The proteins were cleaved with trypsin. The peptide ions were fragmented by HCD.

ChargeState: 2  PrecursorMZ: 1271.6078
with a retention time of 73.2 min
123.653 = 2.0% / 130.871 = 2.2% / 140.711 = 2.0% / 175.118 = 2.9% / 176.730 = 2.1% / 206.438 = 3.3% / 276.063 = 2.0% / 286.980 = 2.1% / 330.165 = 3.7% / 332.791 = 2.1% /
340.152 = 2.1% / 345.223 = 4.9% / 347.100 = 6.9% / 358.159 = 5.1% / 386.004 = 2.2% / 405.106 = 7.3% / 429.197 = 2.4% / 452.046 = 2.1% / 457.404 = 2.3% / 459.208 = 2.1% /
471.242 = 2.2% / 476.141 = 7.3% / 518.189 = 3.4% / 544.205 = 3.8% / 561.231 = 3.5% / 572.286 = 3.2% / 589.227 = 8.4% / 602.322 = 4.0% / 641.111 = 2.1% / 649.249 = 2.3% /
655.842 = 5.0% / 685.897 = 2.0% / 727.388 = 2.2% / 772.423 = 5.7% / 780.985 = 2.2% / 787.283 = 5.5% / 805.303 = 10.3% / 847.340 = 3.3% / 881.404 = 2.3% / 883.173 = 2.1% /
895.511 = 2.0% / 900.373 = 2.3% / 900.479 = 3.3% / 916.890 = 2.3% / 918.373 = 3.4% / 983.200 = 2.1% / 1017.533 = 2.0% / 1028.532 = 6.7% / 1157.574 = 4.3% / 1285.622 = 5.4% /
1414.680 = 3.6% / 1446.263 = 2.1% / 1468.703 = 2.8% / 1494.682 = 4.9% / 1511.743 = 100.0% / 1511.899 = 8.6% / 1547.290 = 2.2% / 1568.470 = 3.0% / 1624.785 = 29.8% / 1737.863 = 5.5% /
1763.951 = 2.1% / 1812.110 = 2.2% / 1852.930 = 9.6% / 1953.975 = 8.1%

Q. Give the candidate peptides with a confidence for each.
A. AC(cam)DELTDILPEQEQQGLQEAVR, probability 99%

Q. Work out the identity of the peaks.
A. {"175.118": "y1", "276.063": "C(cam)D internal", "330.165": "LTD internal", "345.223": "y3", "347.100": "b3", "358.159": "DEL internal", "405.106": "C(cam)DE internal", "459.208": "DELT internal", "476.141": "b4", "518.189": "C(cam)DEL internal", "561.231": "a5", "589.227": "b5", "602.322": "y5", "772.423": "y7", "787.283": "b7-H2O", "805.303": "b7", "900.373": "b8-H2O", "900.479": "y8", "918.373": "b8", "1028.532": "y9", "1157.574": "y10", "1285.622": "y11", "1414.680": "y12", "1494.682": "y13-NH3", "1511.743": "y13", "1852.930": "y16", "1953.975": "y17"}

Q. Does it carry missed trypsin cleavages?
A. Count: 0.

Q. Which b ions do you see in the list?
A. b3, b4, b5, b7 and b8.

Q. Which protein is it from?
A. Nesprin-1 (SYNE1, Q8NF91), residues 981 to 1002.

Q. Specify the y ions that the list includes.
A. y1, y3, y5, y7, y8, y9, y10, y11, y12, y13, y16 and y17.